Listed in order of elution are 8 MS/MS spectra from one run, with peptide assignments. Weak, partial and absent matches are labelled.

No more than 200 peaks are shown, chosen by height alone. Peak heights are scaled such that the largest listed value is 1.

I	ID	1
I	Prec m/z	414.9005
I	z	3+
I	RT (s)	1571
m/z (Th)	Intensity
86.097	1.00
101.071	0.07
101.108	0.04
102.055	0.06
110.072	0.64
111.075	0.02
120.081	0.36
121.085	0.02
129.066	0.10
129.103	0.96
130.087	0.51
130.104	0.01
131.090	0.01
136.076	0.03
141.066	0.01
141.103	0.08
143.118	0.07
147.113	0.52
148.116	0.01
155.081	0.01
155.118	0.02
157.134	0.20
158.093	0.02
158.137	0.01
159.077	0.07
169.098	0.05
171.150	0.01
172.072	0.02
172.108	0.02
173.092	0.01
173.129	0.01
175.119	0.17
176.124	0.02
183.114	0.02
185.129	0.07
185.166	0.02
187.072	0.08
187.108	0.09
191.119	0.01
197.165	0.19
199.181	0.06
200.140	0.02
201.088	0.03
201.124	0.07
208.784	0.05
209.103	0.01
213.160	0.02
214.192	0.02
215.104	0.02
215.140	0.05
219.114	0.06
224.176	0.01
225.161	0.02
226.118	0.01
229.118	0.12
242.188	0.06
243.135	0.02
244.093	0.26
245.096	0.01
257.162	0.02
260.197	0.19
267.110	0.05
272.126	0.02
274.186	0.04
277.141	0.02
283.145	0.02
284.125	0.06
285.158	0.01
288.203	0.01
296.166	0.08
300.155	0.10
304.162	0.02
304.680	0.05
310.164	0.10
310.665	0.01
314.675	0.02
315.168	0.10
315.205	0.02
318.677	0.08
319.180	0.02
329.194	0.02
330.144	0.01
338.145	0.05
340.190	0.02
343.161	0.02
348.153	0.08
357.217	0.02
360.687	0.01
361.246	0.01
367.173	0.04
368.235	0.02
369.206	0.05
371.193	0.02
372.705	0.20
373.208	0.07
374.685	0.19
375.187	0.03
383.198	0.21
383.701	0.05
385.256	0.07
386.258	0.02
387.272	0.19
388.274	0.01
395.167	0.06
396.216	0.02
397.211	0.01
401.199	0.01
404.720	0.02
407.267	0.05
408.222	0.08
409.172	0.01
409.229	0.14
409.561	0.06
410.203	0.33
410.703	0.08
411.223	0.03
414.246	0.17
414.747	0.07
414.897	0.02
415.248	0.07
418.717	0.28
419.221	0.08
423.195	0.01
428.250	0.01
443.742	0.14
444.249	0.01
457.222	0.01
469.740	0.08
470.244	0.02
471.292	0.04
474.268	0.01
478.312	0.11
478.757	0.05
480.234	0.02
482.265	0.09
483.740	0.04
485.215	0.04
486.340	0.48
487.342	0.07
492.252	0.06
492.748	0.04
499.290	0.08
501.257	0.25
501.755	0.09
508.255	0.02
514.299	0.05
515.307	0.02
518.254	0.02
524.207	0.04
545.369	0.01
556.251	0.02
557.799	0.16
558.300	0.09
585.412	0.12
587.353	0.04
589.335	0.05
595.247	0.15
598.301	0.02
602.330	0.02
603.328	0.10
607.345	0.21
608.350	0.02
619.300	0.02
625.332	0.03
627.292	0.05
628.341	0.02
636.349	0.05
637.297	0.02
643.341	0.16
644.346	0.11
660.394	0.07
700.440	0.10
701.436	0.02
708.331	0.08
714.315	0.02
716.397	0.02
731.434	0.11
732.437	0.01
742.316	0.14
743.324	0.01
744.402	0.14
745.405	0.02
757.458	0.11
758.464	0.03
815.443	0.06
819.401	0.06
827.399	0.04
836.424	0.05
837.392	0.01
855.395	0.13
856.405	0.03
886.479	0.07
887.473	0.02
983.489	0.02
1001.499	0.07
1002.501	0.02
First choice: unassigned

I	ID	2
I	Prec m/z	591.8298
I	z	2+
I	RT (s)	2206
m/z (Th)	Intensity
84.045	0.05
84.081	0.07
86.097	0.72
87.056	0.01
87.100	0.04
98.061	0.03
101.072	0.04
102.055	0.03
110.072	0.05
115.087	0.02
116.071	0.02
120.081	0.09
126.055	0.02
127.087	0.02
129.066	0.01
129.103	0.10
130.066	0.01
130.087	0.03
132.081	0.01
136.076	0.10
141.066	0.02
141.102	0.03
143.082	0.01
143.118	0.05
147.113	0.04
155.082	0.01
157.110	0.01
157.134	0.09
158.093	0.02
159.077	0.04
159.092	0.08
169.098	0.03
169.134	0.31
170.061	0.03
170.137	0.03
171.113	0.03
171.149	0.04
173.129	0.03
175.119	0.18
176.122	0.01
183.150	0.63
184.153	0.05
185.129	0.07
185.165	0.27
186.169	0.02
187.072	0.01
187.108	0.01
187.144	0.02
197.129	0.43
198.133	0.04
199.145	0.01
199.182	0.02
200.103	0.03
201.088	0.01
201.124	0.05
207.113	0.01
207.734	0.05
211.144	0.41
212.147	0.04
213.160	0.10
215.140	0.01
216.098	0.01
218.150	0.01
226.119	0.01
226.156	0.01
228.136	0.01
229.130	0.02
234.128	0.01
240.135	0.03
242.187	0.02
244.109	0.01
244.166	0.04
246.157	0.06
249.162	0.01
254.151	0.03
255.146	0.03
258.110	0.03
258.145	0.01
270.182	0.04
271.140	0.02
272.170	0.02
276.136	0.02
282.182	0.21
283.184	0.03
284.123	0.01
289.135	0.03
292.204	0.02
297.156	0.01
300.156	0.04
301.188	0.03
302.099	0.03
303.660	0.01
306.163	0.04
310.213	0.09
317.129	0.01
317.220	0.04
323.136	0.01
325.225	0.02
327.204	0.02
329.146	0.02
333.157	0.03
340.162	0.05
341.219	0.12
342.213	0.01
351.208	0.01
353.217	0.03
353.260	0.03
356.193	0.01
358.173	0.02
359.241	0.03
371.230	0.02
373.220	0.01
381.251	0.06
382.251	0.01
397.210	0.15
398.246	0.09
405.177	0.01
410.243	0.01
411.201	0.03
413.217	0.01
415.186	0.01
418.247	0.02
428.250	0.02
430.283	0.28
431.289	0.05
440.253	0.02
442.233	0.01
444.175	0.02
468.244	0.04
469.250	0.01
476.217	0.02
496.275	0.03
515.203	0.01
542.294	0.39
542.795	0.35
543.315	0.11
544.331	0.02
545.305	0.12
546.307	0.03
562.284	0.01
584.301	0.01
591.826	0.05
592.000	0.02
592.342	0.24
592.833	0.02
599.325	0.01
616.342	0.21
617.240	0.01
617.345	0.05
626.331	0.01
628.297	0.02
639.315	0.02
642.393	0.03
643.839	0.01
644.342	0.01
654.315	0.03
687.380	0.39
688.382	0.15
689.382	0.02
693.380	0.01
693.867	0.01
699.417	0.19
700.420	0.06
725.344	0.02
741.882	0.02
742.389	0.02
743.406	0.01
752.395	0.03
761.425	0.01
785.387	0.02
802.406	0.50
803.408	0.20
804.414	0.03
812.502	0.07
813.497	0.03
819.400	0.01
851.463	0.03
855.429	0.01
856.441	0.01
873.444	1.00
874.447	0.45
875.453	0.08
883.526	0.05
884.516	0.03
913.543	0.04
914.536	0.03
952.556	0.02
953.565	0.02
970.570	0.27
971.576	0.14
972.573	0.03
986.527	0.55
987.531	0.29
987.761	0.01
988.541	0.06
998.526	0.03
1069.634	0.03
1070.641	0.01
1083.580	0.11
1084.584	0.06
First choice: VPLAGAT(+27.99)DAIAR
Posterior probability: 80%
What each peak is:
ion	m/z
immonium L/I	86.097
immonium L/I M+1	87.100
internal AG-CO	101.072
internal AG	129.066
y1-H2O	157.110
internal LA-CO	157.134
y1-NH3	158.093
internal DA-CO	159.077
a2	169.134
a2 M+1	170.137
y1	175.119
y1 M+1	176.122
internal PL-CO	183.150
internal PL-CO M+1	184.153
internal LA	185.129
internal DA	187.072
b2	197.129
b2 M+1	198.133
internal AGA	200.103
internal AT(+27.99)	201.088
internal PL	211.144
internal PL M+1	212.147
y2-NH3	229.130
y2	246.157
internal GAT(+27.99)	258.110
internal PLA	282.182
internal PLA M+1	283.184
b3-H2O	292.204
internal DAI	300.156
b3	310.213
internal AGAT(+27.99)	329.146
y3-NH3	342.213
y3	359.241
b4	381.251
b4 M+1	382.251
internal PLAGA	410.243
y4	430.283
y4 M+1	431.289
y11 2+	542.294
y11 2+ M+1	542.795
y5	545.305
y5 M+1	546.307
p 2+	591.826
y8-NH3	785.387
y8	802.406
y8 M+1	803.408
y8 M+2	804.414
y9-H2O	855.429
y9	873.444
y9 M+1	874.447
y9 M+2	875.453
y10	986.527
y10 M+1	987.531
y10 M+2	988.541
y11	1083.580
y11 M+1	1084.584

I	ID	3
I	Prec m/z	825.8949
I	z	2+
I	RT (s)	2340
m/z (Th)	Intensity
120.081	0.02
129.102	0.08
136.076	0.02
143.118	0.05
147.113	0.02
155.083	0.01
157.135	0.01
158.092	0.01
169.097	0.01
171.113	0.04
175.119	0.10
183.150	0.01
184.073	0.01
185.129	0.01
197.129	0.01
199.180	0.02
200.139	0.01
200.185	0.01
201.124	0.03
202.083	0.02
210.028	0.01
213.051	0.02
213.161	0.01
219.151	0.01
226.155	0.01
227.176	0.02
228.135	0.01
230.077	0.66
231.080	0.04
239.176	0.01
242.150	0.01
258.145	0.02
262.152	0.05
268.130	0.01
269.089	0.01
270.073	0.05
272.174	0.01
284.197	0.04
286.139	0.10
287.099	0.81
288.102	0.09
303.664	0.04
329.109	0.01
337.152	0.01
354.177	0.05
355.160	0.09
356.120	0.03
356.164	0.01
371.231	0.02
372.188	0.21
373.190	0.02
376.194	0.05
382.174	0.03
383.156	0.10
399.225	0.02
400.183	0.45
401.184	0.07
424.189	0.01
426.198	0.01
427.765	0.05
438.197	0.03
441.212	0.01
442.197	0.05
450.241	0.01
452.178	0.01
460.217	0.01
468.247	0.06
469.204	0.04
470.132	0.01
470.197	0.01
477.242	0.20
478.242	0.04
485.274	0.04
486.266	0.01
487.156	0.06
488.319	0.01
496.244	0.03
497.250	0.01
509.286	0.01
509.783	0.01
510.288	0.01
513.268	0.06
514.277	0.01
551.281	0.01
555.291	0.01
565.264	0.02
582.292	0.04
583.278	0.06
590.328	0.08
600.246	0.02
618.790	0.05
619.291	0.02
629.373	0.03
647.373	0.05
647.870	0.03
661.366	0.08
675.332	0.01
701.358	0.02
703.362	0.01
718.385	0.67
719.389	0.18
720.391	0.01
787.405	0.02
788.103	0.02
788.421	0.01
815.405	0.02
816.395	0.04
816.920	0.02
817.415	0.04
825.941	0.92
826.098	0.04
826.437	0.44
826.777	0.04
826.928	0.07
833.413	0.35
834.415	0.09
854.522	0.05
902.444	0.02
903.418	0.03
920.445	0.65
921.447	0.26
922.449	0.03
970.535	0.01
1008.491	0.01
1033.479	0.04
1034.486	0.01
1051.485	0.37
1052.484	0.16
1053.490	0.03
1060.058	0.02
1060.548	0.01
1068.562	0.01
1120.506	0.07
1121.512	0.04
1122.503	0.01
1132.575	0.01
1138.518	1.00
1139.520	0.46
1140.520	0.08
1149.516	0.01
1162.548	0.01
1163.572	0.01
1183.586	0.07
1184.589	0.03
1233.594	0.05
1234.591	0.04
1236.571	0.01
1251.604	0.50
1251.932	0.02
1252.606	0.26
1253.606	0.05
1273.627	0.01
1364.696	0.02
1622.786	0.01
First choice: NDGLLSMSN(+0.98)GAITNSR
Posterior probability: 99%
Calculated monoisotopic mass: 1649.7679 Da; Mass error: +4.4 ppm
What each peak is:
ion	m/z
internal GL-CO	143.118
internal AI-CO	157.135
y1-NH3	158.092
internal GL	171.113
y1	175.119
internal AI	185.129
internal LL-CO	199.180
internal LS	201.124
a2	202.083
b2-NH3	213.051
internal LL	227.176
b2	230.077
b2 M+1	231.080
internal GAI	242.150
y2	262.152
b3-H2O	269.089
b3-NH3	270.073
internal GLL	284.197
internal DGL	286.139
b3	287.099
b3 M+1	288.102
internal GLLS	371.231
a4	372.188
a4 M+1	373.190
y3	376.194
b4-H2O	382.174
b4-NH3	383.156
internal DGLL	399.225
b4	400.183
b4 M+1	401.184
y4-NH3	460.217
y4	477.242
y4 M+1	478.242
a5	485.274
b5-NH3	496.244
b5-NH3 M+1	497.250
b5	513.268
b6-H2O	582.292
b6-NH3	583.278
y5	590.328
y6	661.366
y7-NH3	701.358
y7	718.385
y7 M+1	719.389
y7 M+2	720.391
y8-H2O	815.405
y8-NH3	816.395
y8	833.413
y8 M+1	834.415
y9-NH3	903.418
y9	920.445
y9 M+1	921.447
y9 M+2	922.449
y10-H2O	1033.479
y10-H2O M+1	1034.486
y10	1051.485
y10 M+1	1052.484
y10 M+2	1053.490
y11-H2O	1120.506
y11-H2O M+1	1121.512
y11	1138.518
y11 M+1	1139.520
y11 M+2	1140.520
y12-H2O	1233.594
y12-H2O M+1	1234.591
y12	1251.604
y12 M+1	1252.606
y12 M+2	1253.606
y13	1364.696

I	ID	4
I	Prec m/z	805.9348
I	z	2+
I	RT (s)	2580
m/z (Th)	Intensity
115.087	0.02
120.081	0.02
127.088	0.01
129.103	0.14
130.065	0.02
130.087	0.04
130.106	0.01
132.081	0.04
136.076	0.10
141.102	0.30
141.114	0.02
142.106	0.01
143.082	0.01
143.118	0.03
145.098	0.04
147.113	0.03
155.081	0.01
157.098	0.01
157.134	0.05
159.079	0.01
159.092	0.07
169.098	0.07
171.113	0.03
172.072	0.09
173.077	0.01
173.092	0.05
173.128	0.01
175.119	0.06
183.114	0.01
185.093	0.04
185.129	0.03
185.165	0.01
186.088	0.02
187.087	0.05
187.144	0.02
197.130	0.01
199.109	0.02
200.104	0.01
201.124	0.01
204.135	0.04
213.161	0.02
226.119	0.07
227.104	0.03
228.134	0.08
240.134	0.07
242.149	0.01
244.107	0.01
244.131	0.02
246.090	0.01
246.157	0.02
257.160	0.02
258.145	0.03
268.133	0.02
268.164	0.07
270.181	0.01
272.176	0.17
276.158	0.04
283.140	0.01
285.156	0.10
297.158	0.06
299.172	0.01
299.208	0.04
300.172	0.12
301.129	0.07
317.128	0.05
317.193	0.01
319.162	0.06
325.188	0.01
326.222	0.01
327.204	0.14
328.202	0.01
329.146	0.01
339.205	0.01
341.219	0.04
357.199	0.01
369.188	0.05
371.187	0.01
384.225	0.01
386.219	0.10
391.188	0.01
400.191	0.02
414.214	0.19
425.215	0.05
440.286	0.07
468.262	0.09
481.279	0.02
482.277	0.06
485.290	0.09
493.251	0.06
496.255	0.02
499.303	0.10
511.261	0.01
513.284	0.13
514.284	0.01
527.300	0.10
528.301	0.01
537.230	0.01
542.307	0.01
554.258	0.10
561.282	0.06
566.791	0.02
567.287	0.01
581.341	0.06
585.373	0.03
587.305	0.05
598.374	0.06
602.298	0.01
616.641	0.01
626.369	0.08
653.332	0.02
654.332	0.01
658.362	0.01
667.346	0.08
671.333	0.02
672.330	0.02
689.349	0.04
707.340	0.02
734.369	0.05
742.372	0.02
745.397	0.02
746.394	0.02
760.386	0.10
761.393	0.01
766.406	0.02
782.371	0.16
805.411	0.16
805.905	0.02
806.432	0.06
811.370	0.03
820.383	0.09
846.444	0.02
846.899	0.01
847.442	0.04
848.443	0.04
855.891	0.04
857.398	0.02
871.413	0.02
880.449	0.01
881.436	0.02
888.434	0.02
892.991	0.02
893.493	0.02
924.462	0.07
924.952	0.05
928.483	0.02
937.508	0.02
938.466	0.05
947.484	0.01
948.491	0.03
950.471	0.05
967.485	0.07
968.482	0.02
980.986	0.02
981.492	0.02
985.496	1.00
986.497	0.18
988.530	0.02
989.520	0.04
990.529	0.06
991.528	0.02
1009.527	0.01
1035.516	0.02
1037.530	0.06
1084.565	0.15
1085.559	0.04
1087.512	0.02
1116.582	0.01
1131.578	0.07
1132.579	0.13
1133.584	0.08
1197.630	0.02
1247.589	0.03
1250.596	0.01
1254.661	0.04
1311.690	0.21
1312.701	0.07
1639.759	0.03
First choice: IWGGLVPQAQE(+14.02)VDGK
Posterior probability: 85%
Calculated monoisotopic mass: 1609.8464 Da; Mass error: +5.4 ppm
What each peak is:
ion	m/z
y1-H2O	129.103
y1-NH3	130.087
y1-H2O M+1	130.106
y1	147.113
immonium W	159.092
y2	204.135
internal GGL	228.134
internal GLV	270.181
a2	272.176
internal PQA	297.158
b2	300.172
internal WGG	301.129
y3	319.162
internal VPQ	325.188
internal GGLV	327.204
a4	386.219
b4	414.214
internal PQAQ	425.215
y9 2+	493.251
a5	499.303
b5	527.300
b5 M+1	528.301
y5	561.282
a6	598.374
b6	626.369
internal PQAQE(+14.02)V	667.346
y6-H2O	671.333
y6-NH3	672.330
y6	689.349
y7-H2O	742.372
y7	760.386
y7 M+1	761.393
y8-NH3	871.413
y8	888.434
y9-H2O	967.485
y9-H2O M+1	968.482
y9	985.496
y9 M+1	986.497
y10	1084.565
y10 M+1	1085.559
y12	1254.661
y13	1311.690
y13 M+1	1312.701

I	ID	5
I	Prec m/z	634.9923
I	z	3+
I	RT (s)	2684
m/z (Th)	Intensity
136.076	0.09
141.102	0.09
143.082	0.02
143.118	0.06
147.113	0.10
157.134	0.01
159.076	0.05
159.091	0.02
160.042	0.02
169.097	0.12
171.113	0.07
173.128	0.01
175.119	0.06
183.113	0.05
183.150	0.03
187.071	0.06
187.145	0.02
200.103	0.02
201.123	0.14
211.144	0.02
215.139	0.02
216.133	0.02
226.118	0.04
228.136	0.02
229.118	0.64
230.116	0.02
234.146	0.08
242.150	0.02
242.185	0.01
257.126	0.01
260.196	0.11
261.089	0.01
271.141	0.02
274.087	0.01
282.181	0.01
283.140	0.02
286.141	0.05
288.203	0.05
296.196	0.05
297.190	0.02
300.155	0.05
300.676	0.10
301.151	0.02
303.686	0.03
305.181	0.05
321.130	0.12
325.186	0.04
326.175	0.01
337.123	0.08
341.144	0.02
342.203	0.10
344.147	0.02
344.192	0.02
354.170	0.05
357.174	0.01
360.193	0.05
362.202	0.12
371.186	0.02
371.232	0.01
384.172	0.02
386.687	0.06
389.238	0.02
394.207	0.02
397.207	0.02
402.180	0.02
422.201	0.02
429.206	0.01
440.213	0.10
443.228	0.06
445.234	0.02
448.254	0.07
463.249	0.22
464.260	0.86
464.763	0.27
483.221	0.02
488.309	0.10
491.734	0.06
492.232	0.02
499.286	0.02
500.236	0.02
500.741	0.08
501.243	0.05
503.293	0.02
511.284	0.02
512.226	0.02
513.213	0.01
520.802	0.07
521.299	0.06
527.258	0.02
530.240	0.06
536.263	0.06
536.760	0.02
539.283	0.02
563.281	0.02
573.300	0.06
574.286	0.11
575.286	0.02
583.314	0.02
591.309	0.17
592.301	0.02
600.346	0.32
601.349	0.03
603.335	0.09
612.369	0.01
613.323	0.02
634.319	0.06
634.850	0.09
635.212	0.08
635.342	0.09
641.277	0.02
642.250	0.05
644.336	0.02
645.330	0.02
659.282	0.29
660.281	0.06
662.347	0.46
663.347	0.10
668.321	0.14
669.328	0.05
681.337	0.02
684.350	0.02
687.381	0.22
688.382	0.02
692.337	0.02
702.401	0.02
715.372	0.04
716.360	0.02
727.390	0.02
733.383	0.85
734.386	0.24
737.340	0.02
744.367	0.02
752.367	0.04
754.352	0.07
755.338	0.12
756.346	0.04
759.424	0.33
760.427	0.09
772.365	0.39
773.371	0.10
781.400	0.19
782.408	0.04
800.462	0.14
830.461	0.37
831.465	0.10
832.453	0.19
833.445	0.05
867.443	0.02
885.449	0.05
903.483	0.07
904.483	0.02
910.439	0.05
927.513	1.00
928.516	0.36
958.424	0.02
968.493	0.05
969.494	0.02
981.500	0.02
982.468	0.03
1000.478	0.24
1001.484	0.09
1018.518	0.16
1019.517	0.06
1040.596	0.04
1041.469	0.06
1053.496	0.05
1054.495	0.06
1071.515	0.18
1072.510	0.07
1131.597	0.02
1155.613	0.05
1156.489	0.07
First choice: (+27.99)-MNKQELIDAVAAQTGASK
Posterior probability: 75%
What each peak is:
ion	m/z
y1	147.113
b1	160.042
y2-H2O	216.133
y2	234.146
internal AVA	242.150
internal AAQ	271.141
b2	274.087
internal AQT-H2O	283.140
internal DAV	286.141
internal IDA	300.155
internal AQT	301.151
y3	305.181
internal LID	342.203
y4-H2O	344.192
internal DAVA	357.174
y4	362.202
b3-H2O	384.172
b6 2+	386.687
b3	402.180
b7 2+	443.228
y5-H2O	445.234
y5	463.249
b8-H2O 2+	491.734
b8-H2O 2+ M+1	492.232
internal KQEL	499.286
b8 2+	500.741
b8 2+ M+1	501.243
b4-H2O	512.226
b4-NH3	513.213
b9-H2O 2+	527.258
b4	530.240
b9 2+	536.263
b9 2+ M+1	536.760
y6-H2O	573.300
y6-NH3	574.286
y6-NH3 M+1	575.286
y6	591.309
b5-H2O	641.277
b5-NH3	642.250
y7-H2O	644.336
b5	659.282
b5 M+1	660.281
y7	662.347
y7 M+1	663.347
y8-H2O	715.372
y8-NH3	716.360
y8	733.383
y8 M+1	734.386
a6	744.367
b6-H2O	754.352
b6-NH3	755.338
b6-NH3 M+1	756.346
b6	772.365
b6 M+1	773.371
y9	832.453
b7-H2O	867.443
b7	885.449
y10	903.483
y10 M+1	904.483
b8-H2O	982.468
b8	1000.478
b8 M+1	1001.484
y11	1018.518
y11 M+1	1019.517
b9-H2O	1053.496
b9-NH3	1054.495
b9	1071.515
b9 M+1	1072.510
y12	1131.597

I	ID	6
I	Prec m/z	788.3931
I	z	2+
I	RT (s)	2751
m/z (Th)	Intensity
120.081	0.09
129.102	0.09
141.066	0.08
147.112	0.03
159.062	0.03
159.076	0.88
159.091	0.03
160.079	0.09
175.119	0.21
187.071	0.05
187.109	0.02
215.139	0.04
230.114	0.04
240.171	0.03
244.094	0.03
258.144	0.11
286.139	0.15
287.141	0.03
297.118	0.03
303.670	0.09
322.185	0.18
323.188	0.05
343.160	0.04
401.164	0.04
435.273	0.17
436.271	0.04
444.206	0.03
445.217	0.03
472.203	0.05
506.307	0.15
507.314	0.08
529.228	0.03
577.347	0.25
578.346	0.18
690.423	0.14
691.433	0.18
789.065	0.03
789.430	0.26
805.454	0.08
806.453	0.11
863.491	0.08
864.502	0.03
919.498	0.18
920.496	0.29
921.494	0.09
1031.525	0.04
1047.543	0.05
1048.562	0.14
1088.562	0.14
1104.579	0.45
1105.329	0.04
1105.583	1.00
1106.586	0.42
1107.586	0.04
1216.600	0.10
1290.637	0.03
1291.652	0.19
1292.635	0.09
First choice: ADVE(+57.02)GQNDIAALFR
Posterior probability: 65%
Other contenders: ADVE(+57.02)GQNDLAALFR, probability 25%
These differ only by I and L, which have the same mass.
What each peak is for the first candidate:
ion	m/z
immonium F	120.081
a2	159.076
a2 M+1	160.079
y1	175.119
b2	187.071
internal E(+57.02)G	244.094
a3	258.144
b3	286.139
b3 M+1	287.141
y2	322.185
y2 M+1	323.188
internal VE(+57.02)G	343.160
internal DVE(+57.02)	401.164
y3	435.273
a4	444.206
b4	472.203
y4	506.307
y4 M+1	507.314
b5	529.228
y5	577.347
y5 M+1	578.346
y6	690.423
y7	805.454
y8	919.498
y9	1047.543
y10	1104.579
y11	1290.637

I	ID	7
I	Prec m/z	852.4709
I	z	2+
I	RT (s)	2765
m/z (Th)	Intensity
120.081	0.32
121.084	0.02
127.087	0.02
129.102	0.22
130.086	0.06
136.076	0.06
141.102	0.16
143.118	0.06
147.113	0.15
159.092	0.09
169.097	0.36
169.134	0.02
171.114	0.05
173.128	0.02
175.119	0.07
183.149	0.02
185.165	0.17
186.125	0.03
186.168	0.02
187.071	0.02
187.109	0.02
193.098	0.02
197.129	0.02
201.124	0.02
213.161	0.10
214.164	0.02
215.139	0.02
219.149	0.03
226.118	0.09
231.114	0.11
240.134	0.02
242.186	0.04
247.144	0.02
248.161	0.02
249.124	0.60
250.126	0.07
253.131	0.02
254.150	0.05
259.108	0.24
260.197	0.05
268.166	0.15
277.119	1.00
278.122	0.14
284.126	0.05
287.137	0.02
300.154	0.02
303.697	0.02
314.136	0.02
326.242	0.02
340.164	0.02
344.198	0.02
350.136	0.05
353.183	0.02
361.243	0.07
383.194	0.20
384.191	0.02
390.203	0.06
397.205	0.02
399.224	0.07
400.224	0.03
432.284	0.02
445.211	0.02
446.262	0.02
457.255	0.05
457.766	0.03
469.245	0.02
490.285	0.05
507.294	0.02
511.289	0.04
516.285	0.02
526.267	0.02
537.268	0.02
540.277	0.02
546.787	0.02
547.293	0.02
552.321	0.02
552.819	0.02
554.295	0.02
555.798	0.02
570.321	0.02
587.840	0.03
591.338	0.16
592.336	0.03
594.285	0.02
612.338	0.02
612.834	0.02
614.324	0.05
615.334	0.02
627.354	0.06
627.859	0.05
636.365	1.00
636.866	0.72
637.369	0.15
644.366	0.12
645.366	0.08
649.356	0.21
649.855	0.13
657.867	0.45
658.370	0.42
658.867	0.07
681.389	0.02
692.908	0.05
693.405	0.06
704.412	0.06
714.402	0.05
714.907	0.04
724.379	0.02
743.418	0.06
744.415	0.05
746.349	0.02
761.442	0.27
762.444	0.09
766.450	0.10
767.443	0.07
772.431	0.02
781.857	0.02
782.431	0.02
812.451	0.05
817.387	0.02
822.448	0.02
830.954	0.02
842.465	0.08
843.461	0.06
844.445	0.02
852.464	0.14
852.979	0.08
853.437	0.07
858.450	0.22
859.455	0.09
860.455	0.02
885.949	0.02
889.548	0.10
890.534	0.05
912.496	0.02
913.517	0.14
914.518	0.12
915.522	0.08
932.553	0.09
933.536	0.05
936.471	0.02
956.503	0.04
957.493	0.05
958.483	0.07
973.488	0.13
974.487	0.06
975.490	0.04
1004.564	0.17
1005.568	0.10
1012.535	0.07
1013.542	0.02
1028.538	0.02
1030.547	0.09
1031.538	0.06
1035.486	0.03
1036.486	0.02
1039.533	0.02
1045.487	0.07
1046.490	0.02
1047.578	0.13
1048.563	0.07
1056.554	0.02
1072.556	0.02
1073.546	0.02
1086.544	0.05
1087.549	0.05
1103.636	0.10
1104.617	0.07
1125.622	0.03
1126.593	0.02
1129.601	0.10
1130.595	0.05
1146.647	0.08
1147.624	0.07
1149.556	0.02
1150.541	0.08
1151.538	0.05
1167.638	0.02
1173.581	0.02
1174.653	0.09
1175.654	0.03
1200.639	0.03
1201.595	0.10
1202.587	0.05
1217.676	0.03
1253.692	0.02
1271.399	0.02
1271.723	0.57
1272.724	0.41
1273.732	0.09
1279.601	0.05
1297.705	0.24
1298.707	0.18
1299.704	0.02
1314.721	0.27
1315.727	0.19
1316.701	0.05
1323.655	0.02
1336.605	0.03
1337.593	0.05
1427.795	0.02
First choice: unidentified

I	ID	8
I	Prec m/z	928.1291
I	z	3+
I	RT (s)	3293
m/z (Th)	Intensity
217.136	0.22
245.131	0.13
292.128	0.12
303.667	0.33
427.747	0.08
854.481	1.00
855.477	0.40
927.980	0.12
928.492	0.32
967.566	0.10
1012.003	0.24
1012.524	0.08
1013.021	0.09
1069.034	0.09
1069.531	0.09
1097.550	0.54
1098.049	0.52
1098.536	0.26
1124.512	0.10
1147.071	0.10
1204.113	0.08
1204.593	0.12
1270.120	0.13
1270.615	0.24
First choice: IMMNVGNPQLAFDFSQLPNAGVGLAR with a sodium ion in place of a proton (+21.982 Da) (unlocalised)
Posterior probability: 40%
What each peak is:
ion	m/z
a2	217.136
b2	245.131
y9 2+	427.747
y9	854.481
y9 M+1	855.477
y10	967.566
y19 2+	1012.003
y20 2+	1069.034
y20 2+ M+1	1069.531
y21 2+	1097.550
y21 2+ M+1	1098.049
b10	1098.536
y22 2+	1147.071
y23 2+	1204.113

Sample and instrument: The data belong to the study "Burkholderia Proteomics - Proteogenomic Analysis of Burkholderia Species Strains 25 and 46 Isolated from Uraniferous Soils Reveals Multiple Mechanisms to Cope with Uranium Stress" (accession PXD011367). The origin of the sample is Burkholderia sp. H5.7(2011). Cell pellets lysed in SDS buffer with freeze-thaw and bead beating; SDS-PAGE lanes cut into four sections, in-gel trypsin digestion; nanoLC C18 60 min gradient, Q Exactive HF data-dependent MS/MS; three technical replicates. The protease used was trypsin.